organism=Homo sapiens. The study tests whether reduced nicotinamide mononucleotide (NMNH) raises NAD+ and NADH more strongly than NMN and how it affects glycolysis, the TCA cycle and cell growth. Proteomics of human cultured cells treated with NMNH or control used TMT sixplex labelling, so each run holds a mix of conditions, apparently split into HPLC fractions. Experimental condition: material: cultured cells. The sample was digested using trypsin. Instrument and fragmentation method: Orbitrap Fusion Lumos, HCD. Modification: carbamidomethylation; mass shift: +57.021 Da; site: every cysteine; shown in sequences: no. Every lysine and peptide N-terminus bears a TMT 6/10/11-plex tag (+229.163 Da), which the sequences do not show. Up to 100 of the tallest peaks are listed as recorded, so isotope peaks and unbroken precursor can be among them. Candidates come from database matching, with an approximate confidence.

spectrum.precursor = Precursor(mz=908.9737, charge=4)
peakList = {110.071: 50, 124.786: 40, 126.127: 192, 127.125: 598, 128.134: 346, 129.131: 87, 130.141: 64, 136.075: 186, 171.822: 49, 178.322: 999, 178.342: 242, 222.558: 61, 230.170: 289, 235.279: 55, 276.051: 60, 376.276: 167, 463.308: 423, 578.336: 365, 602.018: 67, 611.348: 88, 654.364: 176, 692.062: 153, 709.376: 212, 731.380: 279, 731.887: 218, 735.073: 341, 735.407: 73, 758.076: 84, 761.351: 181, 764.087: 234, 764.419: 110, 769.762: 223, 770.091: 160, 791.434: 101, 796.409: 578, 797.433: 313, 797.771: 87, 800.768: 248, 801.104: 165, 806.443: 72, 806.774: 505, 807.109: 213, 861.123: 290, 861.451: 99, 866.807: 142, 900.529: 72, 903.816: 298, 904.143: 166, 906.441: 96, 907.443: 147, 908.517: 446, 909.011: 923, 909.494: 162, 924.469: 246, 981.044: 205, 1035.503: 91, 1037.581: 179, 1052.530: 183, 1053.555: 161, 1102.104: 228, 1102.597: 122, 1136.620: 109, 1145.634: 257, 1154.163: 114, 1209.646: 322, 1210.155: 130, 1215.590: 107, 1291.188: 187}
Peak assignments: 376.276: y1 +K, 463.308: y2 +S, 578.336: y3 +D, 709.376: y4 +M, 796.409: y5 +S, 924.469: y6 +Q, 1052.530: y7 +Q, 1215.590: y8 +Y, 761.351: b5, 611.348: b10^3, 981.044: b11^2 +E, 654.364: b11^3, 1037.581: b12^2 +L, 692.062: b12^3, 1102.104: b13^2 +E, 735.073: b13^3, 1145.634: b14^2 +S, 764.087: b14^3, 1209.646: b15^2 +Q, 806.774: b15^3, 1291.188: b16^2 +Y, 861.123: b16^3, 903.816: b17^3 +Q, 1035.503: y7-NH3, 1136.620: b14-H2O^2, 731.380: int EEDK, 136.075: imm(Y), 230.170: tag ion, 126.127: reporter ion, 127.125: reporter ion, 128.134: reporter ion, 129.131: reporter ion, 130.141: reporter ion, 735.407: b13^3 M+1, 764.419: b14^3 M+1, 807.109: b15^3 M+1, 861.451: b16^3 M+1, 904.143: b17^3 M+1, 1102.597: b13^2 M+1, 1210.155: b15^2 M+1
Best hit: TGEEDKKINEELESQYQQSMDSK
Estimated confidence: 0.99
Close rivals: none
PTMs: only the fixed ones
Molecular formula: C143[13C]16H258N34[15N]4O55S
Theoretical neutral mass: 3631.8699 Da
Error: -1.1 ppm
Intensity explained: 62%
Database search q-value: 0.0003
From protein: Small acidic protein (SMAP, O00193)
Order not fixed by the main ion series: T1-D5, K6-E10